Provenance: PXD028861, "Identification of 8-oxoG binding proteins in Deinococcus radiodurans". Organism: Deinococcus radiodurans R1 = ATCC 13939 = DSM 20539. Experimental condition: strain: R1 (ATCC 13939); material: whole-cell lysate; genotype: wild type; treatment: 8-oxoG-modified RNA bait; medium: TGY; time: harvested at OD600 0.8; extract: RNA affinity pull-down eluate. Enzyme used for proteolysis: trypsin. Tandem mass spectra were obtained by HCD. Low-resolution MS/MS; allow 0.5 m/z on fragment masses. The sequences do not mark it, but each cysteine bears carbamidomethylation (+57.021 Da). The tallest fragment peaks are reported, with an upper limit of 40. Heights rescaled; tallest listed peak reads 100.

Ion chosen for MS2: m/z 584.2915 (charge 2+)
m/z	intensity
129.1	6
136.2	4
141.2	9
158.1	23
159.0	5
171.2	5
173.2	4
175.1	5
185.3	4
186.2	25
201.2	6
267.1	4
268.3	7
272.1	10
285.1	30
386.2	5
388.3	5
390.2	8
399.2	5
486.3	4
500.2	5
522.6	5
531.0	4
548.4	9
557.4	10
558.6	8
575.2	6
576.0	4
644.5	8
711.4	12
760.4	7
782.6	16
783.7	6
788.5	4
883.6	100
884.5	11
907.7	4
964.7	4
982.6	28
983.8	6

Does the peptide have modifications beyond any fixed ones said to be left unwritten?
None.

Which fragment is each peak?
| m/z | ion |
|---|---|
| 175.1 | y1+ +R |
| 548.4 | y5+ |
| 711.4 | y6+ +Y |
| 782.6 | y7+ +A |
| 883.6 | y8+ +T |
| 982.6 | y9+ +V |
| 186.2 | b2+ +NA |
| 285.1 | b3+ +V |
| 386.2 | b4+ +T |
| 964.7 | y9-H2O+ |
| 268.3 | b3-NH3+ |
| 158.1 | a2+ or y1-NH3+ |
| 136.2 | imm. Y |
| 783.7 | y7+ isotope |
| 884.5 | y8+ isotope |
| 983.8 | y9+ isotope |

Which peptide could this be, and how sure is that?
NAVTAYNTTGR
Assignment confidence: 0.99

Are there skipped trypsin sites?
Count: 0.

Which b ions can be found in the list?
b2, b3 and b4.

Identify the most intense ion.
The ion y8+ gives the peak at m/z 883.6; it corresponds to the last 8 residues (TAYNTTGR), charge 1+.

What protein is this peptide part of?
V-type ATP synthase subunit C (atpC, Q9RWH0), residues 189 to 199.